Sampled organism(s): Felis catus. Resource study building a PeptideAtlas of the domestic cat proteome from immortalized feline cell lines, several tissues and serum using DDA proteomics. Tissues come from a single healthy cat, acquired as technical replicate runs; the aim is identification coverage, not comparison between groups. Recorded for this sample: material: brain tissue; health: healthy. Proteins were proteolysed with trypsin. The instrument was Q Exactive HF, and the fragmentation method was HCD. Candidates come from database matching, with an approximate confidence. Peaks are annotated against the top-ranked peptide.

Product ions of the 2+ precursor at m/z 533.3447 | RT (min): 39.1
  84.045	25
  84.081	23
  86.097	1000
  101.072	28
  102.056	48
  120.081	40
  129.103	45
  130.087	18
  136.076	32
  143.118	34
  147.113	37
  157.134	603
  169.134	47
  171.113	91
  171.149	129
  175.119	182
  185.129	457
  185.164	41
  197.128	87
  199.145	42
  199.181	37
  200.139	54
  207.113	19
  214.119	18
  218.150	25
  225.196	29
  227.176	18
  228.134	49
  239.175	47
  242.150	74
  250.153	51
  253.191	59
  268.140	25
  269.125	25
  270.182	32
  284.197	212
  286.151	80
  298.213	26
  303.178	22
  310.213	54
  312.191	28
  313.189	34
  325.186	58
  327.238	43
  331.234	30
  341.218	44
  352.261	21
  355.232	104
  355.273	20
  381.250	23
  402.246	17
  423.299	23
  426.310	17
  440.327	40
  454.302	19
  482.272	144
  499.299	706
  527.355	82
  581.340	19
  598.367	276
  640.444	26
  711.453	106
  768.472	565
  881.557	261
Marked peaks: 86.097 is Imm-L/I | 499.299 is y4 | 157.134 is a2 | 768.472 is y7 | 185.129 is b2 | 598.367 is y5 | 881.557 is y8 | 284.197 is LLG internal | 175.119 is y1 | 482.272 is y4-NH3 | 711.453 is y6 | 355.232 is b4 | 171.113 is LG internal | 197.128 is VP internal | 286.151 is y2-NH3 | 325.186 is PVQ internal | 310.213 is LVP internal | 200.139 is VQ-CO internal | 228.134 is VQ internal | 169.134 is VP-CO internal | 327.238 is a4 | 199.181 is LL-CO internal | 143.118 is LG-CO internal | 270.182 is GLV internal | 101.072 is Imm-Q | 298.213 is b3 | 84.045 is Imm-Q-NH3 | 303.178 is y2 | 581.340 is y5-NH3 | 227.176 is LL internal | 402.246 is y3
Candidates, best first:
1. ALLGLVPVQR, 99%
Modifications: none
Formula: C49H88N14O12
Matched intensity: 81%
Bonds covered: 8 of 9
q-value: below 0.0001